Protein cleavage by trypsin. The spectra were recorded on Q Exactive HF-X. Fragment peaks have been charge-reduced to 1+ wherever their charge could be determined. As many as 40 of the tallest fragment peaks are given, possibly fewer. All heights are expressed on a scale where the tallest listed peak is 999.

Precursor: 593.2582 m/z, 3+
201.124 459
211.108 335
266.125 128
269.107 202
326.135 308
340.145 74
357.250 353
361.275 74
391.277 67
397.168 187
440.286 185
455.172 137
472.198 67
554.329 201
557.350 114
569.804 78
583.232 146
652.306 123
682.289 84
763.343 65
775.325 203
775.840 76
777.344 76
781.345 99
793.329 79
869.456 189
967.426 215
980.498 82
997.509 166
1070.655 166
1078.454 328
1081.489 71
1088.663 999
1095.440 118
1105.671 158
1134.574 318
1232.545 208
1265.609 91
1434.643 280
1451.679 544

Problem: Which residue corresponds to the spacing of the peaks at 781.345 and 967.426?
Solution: The gap amounts to 186.081; the matching residue is tryptophan (W) at residue mass 186.079.

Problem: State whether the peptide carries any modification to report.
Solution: Yes. Mods: phosphorylation on T11.

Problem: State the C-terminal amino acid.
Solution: It is lysine (K).

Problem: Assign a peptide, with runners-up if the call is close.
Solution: EVDAMHQWENT(ph)PLK, confident, 99%

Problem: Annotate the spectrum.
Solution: a2 at 201.124, b2-H2O at 211.108, int. HQ at 266.125, int. MH at 269.107, b3-H2O at 326.135, int. AMH at 340.145, y3 at 357.250, b4-H2O at 397.168, y4-H3PO4 at 440.286, int. DAMH at 455.172, y5-H3PO4 at 554.329, y5 at 652.306, y10 2+ at 682.289, y6-H2O at 763.343, y12 2+ at 775.325, y6 at 781.345, b7-H2O at 793.329, y7-H3PO4 at 869.456, y7 at 967.426, y8-H3PO4 at 997.509, y8-NH3 at 1078.454, y9-H3PO4 at 1134.574, y9 at 1232.545, y10-H3PO4 at 1265.609, y11 at 1434.643, y12-H3PO4 at 1451.679

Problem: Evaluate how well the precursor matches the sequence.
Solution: From the calculated m/z, 593.2587, an error of -0.8 ppm follows.

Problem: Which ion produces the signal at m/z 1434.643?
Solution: m/z 1434.643 is labelled y11, which refers to the last 11 residues (AMHQWENTPLK), charge 1+.

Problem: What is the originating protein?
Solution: CASP8-associated protein 2 (CASP8AP2, Q9UKL3), residues 450 to 463.

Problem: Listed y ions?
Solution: y3, y5, y6, y7, y9, y10, y11 and y12.